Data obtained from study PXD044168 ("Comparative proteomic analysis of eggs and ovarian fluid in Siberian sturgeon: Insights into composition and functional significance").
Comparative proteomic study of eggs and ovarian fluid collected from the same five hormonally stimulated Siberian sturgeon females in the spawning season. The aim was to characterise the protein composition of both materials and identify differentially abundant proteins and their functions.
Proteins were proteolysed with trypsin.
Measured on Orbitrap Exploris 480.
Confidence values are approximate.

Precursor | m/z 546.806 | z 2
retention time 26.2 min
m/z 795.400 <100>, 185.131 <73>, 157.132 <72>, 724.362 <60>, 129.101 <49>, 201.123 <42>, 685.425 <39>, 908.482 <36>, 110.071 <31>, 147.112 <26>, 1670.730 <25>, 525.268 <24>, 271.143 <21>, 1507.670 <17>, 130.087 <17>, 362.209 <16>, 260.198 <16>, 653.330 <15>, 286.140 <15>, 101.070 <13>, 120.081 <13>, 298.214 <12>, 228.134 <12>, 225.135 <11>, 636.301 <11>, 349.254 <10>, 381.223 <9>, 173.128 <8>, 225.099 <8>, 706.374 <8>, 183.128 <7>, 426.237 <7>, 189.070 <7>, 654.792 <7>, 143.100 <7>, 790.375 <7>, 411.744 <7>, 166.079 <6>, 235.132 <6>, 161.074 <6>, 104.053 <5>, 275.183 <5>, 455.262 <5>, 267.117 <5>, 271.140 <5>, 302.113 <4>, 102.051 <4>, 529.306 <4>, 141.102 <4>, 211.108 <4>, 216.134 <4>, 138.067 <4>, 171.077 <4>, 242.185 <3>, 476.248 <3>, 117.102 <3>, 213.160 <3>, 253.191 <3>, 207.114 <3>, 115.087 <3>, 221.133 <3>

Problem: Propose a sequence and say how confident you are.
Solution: ALIAAQYSGAK (0.99)

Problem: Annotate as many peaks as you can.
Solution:
m/z 101.070: imm Q
m/z 129.101: y1-H2O+
m/z 130.087: y1-NH3+
m/z 147.112: y1+
m/z 157.132: a2+
m/z 185.131: b2+
m/z 201.123: y2-NH3+
m/z 271.140: AAQ internal
m/z 298.214: b3+
m/z 362.209: y4+
m/z 525.268: y5+
m/z 636.301: y6-NH3+
m/z 653.330: y6+
m/z 724.362: y7+
m/z 795.400: y8+
m/z 908.482: y9+

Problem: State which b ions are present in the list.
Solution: b2 and b3.

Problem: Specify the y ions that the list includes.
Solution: y1, y4, y5, y6, y7, y8 and y9.